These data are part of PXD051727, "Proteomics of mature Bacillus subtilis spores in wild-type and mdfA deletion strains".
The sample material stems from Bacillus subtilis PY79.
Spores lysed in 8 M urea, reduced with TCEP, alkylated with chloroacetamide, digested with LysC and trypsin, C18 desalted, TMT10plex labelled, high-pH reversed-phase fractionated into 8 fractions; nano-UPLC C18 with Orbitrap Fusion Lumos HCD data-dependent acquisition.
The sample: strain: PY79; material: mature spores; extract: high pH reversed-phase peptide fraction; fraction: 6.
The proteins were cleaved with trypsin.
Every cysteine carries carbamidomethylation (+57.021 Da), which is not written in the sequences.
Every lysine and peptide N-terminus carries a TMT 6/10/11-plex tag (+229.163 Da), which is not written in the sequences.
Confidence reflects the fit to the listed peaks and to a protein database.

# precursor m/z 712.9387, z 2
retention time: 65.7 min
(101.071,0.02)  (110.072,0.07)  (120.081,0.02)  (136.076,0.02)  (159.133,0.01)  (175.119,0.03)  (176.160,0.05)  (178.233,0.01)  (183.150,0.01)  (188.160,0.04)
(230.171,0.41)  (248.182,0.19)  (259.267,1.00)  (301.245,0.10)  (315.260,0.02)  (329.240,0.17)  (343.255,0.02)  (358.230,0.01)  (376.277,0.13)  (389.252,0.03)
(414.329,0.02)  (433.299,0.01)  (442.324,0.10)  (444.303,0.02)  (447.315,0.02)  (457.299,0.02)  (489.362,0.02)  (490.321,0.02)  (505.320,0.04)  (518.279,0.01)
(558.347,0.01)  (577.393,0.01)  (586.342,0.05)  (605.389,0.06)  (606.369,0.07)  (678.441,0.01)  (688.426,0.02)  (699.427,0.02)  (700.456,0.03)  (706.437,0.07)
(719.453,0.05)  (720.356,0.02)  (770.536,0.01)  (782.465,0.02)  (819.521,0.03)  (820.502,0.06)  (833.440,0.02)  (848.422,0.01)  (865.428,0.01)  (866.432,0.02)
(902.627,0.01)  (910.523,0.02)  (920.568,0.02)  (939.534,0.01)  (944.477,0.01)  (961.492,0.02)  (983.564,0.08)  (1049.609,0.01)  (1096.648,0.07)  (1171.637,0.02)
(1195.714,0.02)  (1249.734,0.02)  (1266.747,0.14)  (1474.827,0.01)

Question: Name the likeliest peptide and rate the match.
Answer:
- VIYTLTEK (99%)

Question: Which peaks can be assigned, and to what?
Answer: tag ion (230.171), b1 (329.240), y1 (376.277), a1 (301.245), b2 (442.324), y6 (983.564), y7 (1096.648), y3 (606.369), b4 (706.437), y5 (820.502), b3 (605.389), y4 (719.453), y2 (505.320), b5 (819.521), imm. Y (136.076), b4-H2O (688.426), b6 (920.568), a2 (414.329), b7 (1049.609), a3 (577.393), a4 (678.441)

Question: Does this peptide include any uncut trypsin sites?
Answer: Missed cleavages: none.